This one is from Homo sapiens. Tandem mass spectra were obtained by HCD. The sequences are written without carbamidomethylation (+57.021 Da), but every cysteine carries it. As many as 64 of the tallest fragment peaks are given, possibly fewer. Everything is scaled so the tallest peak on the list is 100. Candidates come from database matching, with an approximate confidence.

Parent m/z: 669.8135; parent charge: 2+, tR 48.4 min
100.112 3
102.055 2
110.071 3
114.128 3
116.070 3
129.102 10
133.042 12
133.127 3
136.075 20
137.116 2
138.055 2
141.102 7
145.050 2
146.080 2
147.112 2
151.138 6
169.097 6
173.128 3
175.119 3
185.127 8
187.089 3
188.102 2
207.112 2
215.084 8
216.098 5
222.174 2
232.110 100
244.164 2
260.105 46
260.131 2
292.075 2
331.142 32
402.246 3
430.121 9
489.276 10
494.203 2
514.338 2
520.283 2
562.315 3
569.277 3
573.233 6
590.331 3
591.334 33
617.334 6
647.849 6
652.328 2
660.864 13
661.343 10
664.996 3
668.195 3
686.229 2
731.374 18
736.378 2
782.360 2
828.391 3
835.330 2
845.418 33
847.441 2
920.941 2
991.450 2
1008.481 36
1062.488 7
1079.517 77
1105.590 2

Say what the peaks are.
a1 (133.042), immonium Y (136.075), internal-QS-CO (188.102), internal-QS (216.098), a2 (232.110), b2 (260.105), b3 (331.142), y3 (402.246), y4 (489.276), b4 (494.203), y5 (617.334), y6 (731.374), y7-NH3 (828.391), y7 (845.418), y8-NH3 (991.450), y8 (1008.481), y9-NH3 (1062.488), y9 (1079.517)

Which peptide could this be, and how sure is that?
CVAYNNQSNRL (secure, 99%)

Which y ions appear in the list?
y3, y4, y5, y6, y7, y8 and y9.

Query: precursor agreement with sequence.
The mass error is -1.6 ppm, as the calculated m/z is 669.8146.

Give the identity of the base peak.
m/z 232.110: a2, the first 2 residues (CV), charge 1+, minus CO.

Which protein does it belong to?
U3 small nucleolar RNA-associated protein 4 homolog (UTP4, Q969X6), residues 21 to 31.